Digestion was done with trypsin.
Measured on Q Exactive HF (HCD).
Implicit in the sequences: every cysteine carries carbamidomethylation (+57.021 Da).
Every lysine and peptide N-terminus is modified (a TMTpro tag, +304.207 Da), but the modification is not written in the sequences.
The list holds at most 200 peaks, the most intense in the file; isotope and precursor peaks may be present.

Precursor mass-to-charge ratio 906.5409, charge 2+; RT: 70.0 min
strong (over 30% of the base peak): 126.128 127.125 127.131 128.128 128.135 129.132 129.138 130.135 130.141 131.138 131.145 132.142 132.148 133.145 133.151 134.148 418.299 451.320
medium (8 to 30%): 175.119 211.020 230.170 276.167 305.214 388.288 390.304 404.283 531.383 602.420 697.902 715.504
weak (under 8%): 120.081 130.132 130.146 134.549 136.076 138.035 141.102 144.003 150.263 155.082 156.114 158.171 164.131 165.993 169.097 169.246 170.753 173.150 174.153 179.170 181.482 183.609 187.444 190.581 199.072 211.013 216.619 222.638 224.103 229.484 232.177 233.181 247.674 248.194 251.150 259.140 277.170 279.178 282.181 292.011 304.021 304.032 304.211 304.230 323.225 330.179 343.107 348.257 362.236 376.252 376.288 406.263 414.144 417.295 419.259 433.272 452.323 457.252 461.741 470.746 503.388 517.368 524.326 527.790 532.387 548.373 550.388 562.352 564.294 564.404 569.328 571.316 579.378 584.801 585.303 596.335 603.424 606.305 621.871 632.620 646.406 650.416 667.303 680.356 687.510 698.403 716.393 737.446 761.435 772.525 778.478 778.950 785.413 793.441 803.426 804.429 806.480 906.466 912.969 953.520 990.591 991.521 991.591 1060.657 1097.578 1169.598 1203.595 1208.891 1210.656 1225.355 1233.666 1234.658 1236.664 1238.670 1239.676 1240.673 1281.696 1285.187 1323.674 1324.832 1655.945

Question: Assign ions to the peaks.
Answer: 451.320 is y1+, 579.378 is y2+, 650.416 is y3+, 737.446 is y4+, 953.520 is y6+, 1097.578 is y8+, 1210.656 is y9+, 1281.696 is y10+, 418.299 is b1+, 531.383 is b2+, 602.420 is b3+, 715.504 is b4+, 772.525 is b5+, 562.352 is y2-NH3+, 390.304 is a1+, 503.388 is a2+, 687.510 is a4+, 305.214 is tag ion, 126.128 is tag reporter, 127.125 is tag reporter, 127.131 is tag reporter, 128.128 is tag reporter, 128.135 is tag reporter, 129.132 is tag reporter, 129.138 is tag reporter, 130.132 is tag reporter, 130.135 is tag reporter, 130.141 is tag reporter, 130.146 is tag reporter, 131.138 is tag reporter, 131.145 is tag reporter, 132.142 is tag reporter, 132.148 is tag reporter, 133.145 is tag reporter, 133.151 is tag reporter, 134.148 is tag reporter, 452.323 is y1+ M+1, 532.387 is b2+ M+1, 603.424 is b3+ M+1

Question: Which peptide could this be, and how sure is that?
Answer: LIAIGSSESAQK
Estimated probability: 99%

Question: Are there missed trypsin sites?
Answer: No, none.